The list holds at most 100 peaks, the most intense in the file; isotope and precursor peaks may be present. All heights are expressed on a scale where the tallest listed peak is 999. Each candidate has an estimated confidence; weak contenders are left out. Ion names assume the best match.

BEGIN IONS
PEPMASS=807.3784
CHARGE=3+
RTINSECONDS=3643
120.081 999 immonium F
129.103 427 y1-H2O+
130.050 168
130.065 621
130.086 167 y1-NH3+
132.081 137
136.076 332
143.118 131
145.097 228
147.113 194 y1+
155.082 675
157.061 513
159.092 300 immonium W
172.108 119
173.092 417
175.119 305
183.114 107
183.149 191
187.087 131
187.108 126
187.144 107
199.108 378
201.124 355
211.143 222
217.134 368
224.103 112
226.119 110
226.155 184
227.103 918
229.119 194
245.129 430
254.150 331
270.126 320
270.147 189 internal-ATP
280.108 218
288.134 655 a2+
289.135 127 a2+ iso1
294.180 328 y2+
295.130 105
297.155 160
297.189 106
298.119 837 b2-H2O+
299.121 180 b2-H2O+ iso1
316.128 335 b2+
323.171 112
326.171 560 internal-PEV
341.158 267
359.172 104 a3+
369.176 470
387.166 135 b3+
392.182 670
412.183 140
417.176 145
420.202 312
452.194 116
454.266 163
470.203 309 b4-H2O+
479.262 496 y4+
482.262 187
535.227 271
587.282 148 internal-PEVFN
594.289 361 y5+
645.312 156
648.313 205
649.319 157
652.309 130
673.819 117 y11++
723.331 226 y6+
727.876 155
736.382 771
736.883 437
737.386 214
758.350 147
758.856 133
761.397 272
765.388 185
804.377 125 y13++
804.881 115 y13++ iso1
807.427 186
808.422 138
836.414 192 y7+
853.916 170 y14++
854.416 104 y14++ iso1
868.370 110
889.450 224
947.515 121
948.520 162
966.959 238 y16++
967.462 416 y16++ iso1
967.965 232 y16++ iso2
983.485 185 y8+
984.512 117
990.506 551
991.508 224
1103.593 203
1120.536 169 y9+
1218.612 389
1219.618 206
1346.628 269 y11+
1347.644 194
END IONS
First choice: EWATPEVFNPEHFLEN[+0.9840]GQFK (prob. 0.99)
Modified residues: deamidation on N16 | Calculated mass: 2419.1121 Da | Error: +0.5 ppm | Share of listed intensity explained: 35% | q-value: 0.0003 | Source protein: Cytochrome P450 2J5 (Cyp2j5, O54749) | Residues: 413-432 | Species: Mus musculus

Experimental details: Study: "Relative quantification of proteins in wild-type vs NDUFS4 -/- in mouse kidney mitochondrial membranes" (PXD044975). Organism of origin: Mus musculus. Recorded for this sample: material: kidney mitochondrial membranes; genotype: wild type; health: healthy; time: age 4-5 weeks. The sample was digested using trypsin. Measured on Q Exactive HF (HCD).